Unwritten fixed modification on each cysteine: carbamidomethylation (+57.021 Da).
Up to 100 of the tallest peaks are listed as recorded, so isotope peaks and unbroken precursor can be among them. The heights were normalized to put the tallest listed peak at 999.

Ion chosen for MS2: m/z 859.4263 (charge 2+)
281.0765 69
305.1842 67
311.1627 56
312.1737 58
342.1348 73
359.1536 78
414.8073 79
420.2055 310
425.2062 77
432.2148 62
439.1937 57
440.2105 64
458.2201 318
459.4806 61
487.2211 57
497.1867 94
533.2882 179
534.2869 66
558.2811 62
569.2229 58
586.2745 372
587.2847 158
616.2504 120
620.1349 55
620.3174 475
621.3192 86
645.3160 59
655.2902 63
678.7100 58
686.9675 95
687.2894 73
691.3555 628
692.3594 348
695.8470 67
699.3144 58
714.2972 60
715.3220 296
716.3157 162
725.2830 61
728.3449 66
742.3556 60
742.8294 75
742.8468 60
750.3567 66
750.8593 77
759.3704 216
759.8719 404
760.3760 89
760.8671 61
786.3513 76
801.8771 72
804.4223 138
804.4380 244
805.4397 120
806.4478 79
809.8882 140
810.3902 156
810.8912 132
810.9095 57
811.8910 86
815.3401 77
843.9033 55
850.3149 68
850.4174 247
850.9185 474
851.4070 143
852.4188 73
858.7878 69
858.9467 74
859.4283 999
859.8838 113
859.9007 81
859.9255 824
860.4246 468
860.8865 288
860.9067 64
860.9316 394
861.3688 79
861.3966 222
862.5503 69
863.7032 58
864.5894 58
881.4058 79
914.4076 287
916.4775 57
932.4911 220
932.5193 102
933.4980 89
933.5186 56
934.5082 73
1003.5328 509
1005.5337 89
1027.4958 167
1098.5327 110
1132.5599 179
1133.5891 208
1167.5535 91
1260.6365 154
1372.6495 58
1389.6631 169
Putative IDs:
#1 VTQEQEAQLASLDASK - confident
Modified residues: none
Formula: C71H120N20O29
Precursor mass error: -8.7 ppm
Bonds covered: 13 of 15
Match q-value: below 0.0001
Neutral mass: 1716.838 Da
Peaks accounted for:
| m/z | ion |
|---|---|
| 305.1842 | y3 |
| 311.1627 | b3-H2O |
| 359.1536 | internal-TQE |
| 420.2055 | y4 |
| 440.2105 | b4-H2O |
| 458.2201 | b4 |
| 533.2882 | y5 |
| 534.2869 | y5 iso1 |
| 558.2811 | y11-NH3++ |
| 586.2745 | b5 |
| 620.3174 | y6 |
| 621.3192 | y6 iso1 |
| 691.3555 | y7 |
| 692.3594 | y7 iso1 |
| 715.3220 | b6 |
| 750.3567 | y14-H2O++ |
| 750.8593 | y14-NH3++ |
| 759.3704 | y14++ |
| 786.3513 | b7 |
| 804.4380 | y8 |
| 805.4397 | y8 iso1 |
| 806.4478 | y8 iso2 |
| 809.8882 | y15++ |
| 810.3902 | y15++ iso1 |
| 810.8912 | y15++ iso2 |
| 850.4174 | parent-H2O++ |
| 850.9185 | parent-NH3++ |
| 859.4283 | parent++ |
| 859.9255 | parent++ iso1 |
| 860.4246 | parent++ iso2 |
| 860.9316 | parent++ iso3 |
| 914.4076 | b8 |
| 932.4911 | y9 |
| 933.4980 | y9 iso1 |
| 934.5082 | y9 iso2 |
| 1003.5328 | y10 |
| 1027.4958 | b9 |
| 1098.5327 | b10 |
| 1132.5599 | y11 |
| 1167.5535 | b11-H2O |
| 1260.6365 | y12 |
| 1372.6495 | y13-NH3 |
| 1389.6631 | y13 |

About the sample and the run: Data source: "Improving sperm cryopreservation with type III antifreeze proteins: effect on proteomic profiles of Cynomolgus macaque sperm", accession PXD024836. Experimental condition: organism: Macaca fascicularis; material: sperm. The protease used was trypsin. Measured on timsTOF Pro.